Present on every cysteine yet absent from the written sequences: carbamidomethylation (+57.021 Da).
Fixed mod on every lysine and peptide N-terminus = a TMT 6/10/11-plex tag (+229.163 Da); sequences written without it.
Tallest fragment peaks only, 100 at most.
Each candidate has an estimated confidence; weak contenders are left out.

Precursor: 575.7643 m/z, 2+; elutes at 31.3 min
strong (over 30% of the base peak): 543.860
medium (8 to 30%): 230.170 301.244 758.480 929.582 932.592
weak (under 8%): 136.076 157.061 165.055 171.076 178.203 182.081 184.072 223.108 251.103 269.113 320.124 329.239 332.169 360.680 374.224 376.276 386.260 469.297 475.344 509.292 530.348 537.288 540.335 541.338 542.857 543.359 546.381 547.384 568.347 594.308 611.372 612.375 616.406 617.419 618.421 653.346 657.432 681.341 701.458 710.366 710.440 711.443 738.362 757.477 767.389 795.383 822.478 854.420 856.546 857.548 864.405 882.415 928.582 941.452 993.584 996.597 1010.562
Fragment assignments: 230.170 [tag ion] | 795.383 [b7] | 182.081 [y1] | 594.308 [b4] | 738.362 [b6] | 681.341 [b5] | 136.076 [immonium Y] | 854.420 [a8] | 882.415 [b8] | 864.405 [b8-H2O] | 269.113 [y2] | 537.288 [b3] | 767.389 [a7] | 653.346 [a5] | 374.224 [b2] | 509.292 [a3] | 251.103 [y2-H2O] | 710.366 [a6]
Top candidate: GSYGSGGSSY
Reliability: 99%
Lower-ranked matches: none
Mods: only the fixed ones
Formula: C46[13C]4H72N11[15N]O19
Precursor error: -0.1 ppm
Bond coverage: 8 of 9
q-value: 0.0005
Protein: Keratin, type II cytoskeletal 1 (KRT1, P04264)
Species: Homo sapiens
Measured neutral mass: 1149.514 Da
Residues whose order the peaks leave open: G1-S2

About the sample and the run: Source species: Mus musculus. The digest was prepared with trypsin. Mass spectrometer Orbitrap Fusion Lumos, fragmentation HCD.